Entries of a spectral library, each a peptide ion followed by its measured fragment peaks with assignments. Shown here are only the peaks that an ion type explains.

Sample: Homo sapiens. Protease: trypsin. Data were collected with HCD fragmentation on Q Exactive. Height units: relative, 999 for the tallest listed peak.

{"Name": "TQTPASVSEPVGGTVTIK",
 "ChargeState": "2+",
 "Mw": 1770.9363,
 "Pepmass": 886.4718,
 "ions": [[129.102, 97, "y(1)-H2O"], [147.113, 73, "y(1)"], [169.097, 92, "internal PA"], [212.103, 89, "b(2)-H2O"], [213.086, 59, "b(2)-NH3"], [227.102, 57, "internal EP"], [230.114, 999, "b(2)"], [238.119, 75, "internal PAS-H2O"], [256.129, 174, "internal PAS"], [270.145, 95, "internal TPA"], [314.134, 73, "b(3)-NH3"], [331.162, 376, "b(3)"], [675.401, 103, "y(7)"], [721.395, 424, "y(15) 2+"], [762.920, 68, "y(16)-H2O 2+"], [871.524, 962, "y(9)"], [901.422, 96, "b(9)"], [1000.564, 89, "y(10)"], [1087.603, 779, "y(11)"], [1186.664, 255, "y(12)"], [1344.745, 87, "y(14)"], [1441.787, 808, "y(15)"], [1542.822, 186, "y(16)"]]}
Conf.: 0.99

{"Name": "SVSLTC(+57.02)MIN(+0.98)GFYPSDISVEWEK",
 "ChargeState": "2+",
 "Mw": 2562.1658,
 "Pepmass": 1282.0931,
 "ions": [[187.108, 95, "b(2)"], [201.124, 79, "internal SL"], [256.129, 130, "b(3)-H2O"], [262.086, 86, "internal TC(+57.02)"], [274.140, 82, "b(3)"], [276.156, 82, "y(2)"], [300.120, 90, "internal PSD"], [369.215, 82, "b(4)-H2O"], [393.126, 76, "internal TC(+57.02)M"], [413.205, 96, "internal PSDI"], [462.238, 200, "y(3)"], [470.263, 84, "b(5)-H2O"], [488.273, 67, "b(5)"], [506.210, 79, "internal LTC(+57.02)M"], [573.267, 71, "y(4)-H2O"], [591.278, 276, "y(4)"], [630.293, 80, "b(6)-H2O"], [690.346, 115, "y(5)"], [761.337, 93, "b(7)-H2O"], [777.379, 356, "y(6)"], [890.462, 229, "y(7)"], [1005.494, 64, "y(8)"], [1171.560, 77, "y(10)-H2O"], [1189.575, 999, "y(10)"], [1352.639, 478, "y(11)"], [1556.735, 296, "y(13)"], [1671.766, 360, "y(14)"], [1784.832, 149, "y(15)"], [1915.890, 71, "y(16)"], [1916.879, 108, "y(16) isotope"], [2075.925, 76, "y(17)"]]}
Conf.: 0.99